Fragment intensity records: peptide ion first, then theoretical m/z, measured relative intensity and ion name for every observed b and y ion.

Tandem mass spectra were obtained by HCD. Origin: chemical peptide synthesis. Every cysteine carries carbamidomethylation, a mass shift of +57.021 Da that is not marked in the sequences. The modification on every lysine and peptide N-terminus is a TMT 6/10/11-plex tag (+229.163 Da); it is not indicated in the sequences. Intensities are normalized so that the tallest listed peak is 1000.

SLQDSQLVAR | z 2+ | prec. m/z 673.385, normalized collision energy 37
> 1100.615 : 20 [b8]
> 1029.569 : 27 [y9]
> 1001.547 : 48 [b7]
> 916.485 : 27 [y8]
> 888.462 : 91 [b6]
> 788.426 : 23 [y7]
> 760.404 : 26 [b5]
> 673.372 : 1000 [b4]
> 586.367 : 6 [y5]
> 558.345 : 33 [b3]
> 458.309 : 8 [y4]
> 430.286 : 32 [b2]
> 345.224 : 10 [y3]
> 317.202 : 47 [b1]
> 246.156 : 16 [y2]
> 175.119 : 87 [y1]

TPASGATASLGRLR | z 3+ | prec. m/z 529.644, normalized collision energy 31
> 714.398 : 300 [b6]
> 706.907 : 300 [b13²⁺]
> 701.442 : 100 [y6]
> 650.365 : 300 [b12²⁺]
> 643.361 : 300 [b5]
> 628.857 : 1000 [y13²⁺]
> 501.326 : 100 [y4]
> 499.308 : 100 [b3]
> 437.267 : 100 [y8²⁺]
> 331.218 : 400 [b1]
> 175.119 : 400 [y1]

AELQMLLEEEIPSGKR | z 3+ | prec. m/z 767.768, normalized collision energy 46
> 1386.779 : 40 [y10]
> 1286.686 : 10 [b9]
> 1273.695 : 50 [y9]
> 1157.644 : 30 [b8]
> 1144.652 : 60 [y8]
> 1028.601 : 110 [b7]
> 1015.610 : 40 [y7]
> 915.517 : 270 [b6]
> 886.567 : 90 [y6]
> 802.433 : 670 [b5]
> 773.483 : 320 [y5]
> 676.430 : 50 [y4]
> 671.393 : 1000 [b4]
> 589.398 : 20 [y3]
> 572.830 : 20 [y8²⁺]
> 543.334 : 400 [b3]
> 532.377 : 10 [y2]
> 508.309 : 10 [y7²⁺]
> 443.787 : 80 [y6²⁺]
> 430.250 : 640 [b2]
> 387.245 : 120 [y5²⁺]
> 301.207 : 210 [b1]
> 175.119 : 220 [y1]

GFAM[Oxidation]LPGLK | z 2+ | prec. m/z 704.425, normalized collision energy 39
> 765.417 : 57 [b5]
> 756.518 : 94 [y5]
> 652.333 : 151 [b4]
> 643.434 : 1000 [y4]
> 561.333 : 19 [y8²⁺]
> 546.381 : 76 [y3]
> 505.297 : 321 [b3]
> 489.360 : 76 [y2]
> 434.260 : 264 [b2]
> 376.276 : 377 [y1]
> 287.192 : 226 [b1]

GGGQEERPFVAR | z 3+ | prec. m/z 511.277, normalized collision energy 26
> 787.378 : 70 [b6]
> 679.357 : 460 [b11²⁺]
> 658.336 : 480 [b5]
> 643.838 : 190 [b10²⁺]
> 623.320 : 10 [y11²⁺]
> 594.810 : 10 [y10²⁺]
> 594.304 : 70 [b9²⁺]
> 589.346 : 250 [y5]
> 529.293 : 80 [b4]
> 472.243 : 230 [b7²⁺]
> 437.748 : 1000 [y7²⁺]
> 373.227 : 150 [y6²⁺]
> 295.176 : 80 [y5²⁺]
> 246.156 : 10 [y2]
> 175.119 : 180 [y1]

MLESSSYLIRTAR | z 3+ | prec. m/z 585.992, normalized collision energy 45
> 1282.675 : 20 [y11]
> 1253.665 : 30 [b9]
> 1140.581 : 20 [b8]
> 1027.497 : 60 [b7]
> 864.433 : 250 [b6]
> 777.401 : 280 [b5]
> 698.383 : 60 [y12²⁺]
> 690.369 : 350 [b4]
> 641.841 : 60 [y11²⁺]
> 603.337 : 680 [b3]
> 577.320 : 110 [y10²⁺]
> 533.804 : 30 [y9²⁺]
> 503.305 : 20 [y4]
> 490.288 : 50 [y8²⁺]
> 474.295 : 760 [b2]
> 365.240 : 260 [y6²⁺]
> 361.211 : 780 [b1]
> 347.204 : 290 [y3]
> 308.698 : 20 [y5²⁺]
> 246.156 : 140 [y2]
> 175.119 : 1000 [y1]

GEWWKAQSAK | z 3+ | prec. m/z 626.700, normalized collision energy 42
> 1344.746 : 30 [b7]
> 1145.651 : 30 [b5]
> 1090.698 : 40 [y6]
> 796.453 : 50 [y9²⁺]
> 788.393 : 240 [b4]
> 751.911 : 40 [b9²⁺]
> 733.441 : 560 [y5]
> 731.932 : 140 [y8²⁺]
> 716.393 : 110 [b8²⁺]
> 672.877 : 190 [b7²⁺]
> 662.403 : 330 [y4]
> 638.893 : 150 [y7²⁺]
> 608.848 : 150 [b6²⁺]
> 602.314 : 540 [b3]
> 573.329 : 380 [b5²⁺]
> 545.853 : 180 [y6²⁺]
> 534.345 : 580 [y3]
> 447.313 : 350 [y2]
> 416.234 : 1000 [b2]
> 376.276 : 570 [y1]
> 287.192 : 270 [b1]

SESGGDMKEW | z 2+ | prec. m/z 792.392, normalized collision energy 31
> 1267.583 : 140 [y9]
> 1138.540 : 380 [y8]
> 1051.508 : 190 [y7]
> 994.487 : 100 [y6]
> 937.465 : 80 [y5]
> 893.387 : 150 [b7]
> 822.438 : 750 [y4]
> 762.347 : 1000 [b6]
> 691.398 : 150 [y3]
> 690.347 : 970 [b9²⁺]
> 647.320 : 50 [b5]
> 625.826 : 380 [b8²⁺]
> 590.298 : 60 [b4]
> 533.277 : 160 [b3]
> 446.245 : 350 [b2]
> 317.202 : 160 [b1]

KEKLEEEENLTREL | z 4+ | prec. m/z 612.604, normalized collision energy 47
> 1261.591 : 140 [y10]
> 1132.548 : 140 [y9]
> 909.017 : 200 [b9²⁺]
> 874.463 : 310 [y7]
> 851.995 : 170 [b8²⁺]
> 787.474 : 280 [b7²⁺]
> 745.420 : 630 [y6]
> 722.953 : 210 [b6²⁺]
> 716.471 : 150 [b2]
> 658.431 : 320 [b5²⁺]
> 631.377 : 670 [y5]
> 606.347 : 290 [b9³⁺]
> 587.428 : 370 [b1]
> 568.333 : 480 [b8³⁺]
> 537.368 : 110 [b3²⁺]
> 525.318 : 700 [b7³⁺]
> 518.293 : 1000 [y4]
> 482.304 : 740 [b6³⁺]
> 439.290 : 800 [b5³⁺]
> 417.246 : 450 [y3]
> 396.276 : 160 [b4³⁺]
> 358.739 : 540 [b2²⁺]
> 358.581 : 290 [b3³⁺]
> 294.218 : 360 [b1²⁺]
> 261.145 : 70 [y2]
> 132.102 : 420 [y1]

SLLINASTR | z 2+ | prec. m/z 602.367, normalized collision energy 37
> 928.567 : 160 [b7]
> 887.531 : 220 [y8]
> 841.534 : 300 [b6]
> 774.447 : 300 [y7]
> 770.497 : 540 [b5]
> 661.363 : 240 [y6]
> 656.454 : 560 [b4]
> 548.279 : 190 [y5]
> 543.370 : 1000 [b3]
> 434.236 : 100 [y4]
> 430.286 : 460 [b2]
> 363.199 : 80 [y3]
> 317.202 : 410 [b1]
> 276.167 : 60 [y2]
> 175.119 : 940 [y1]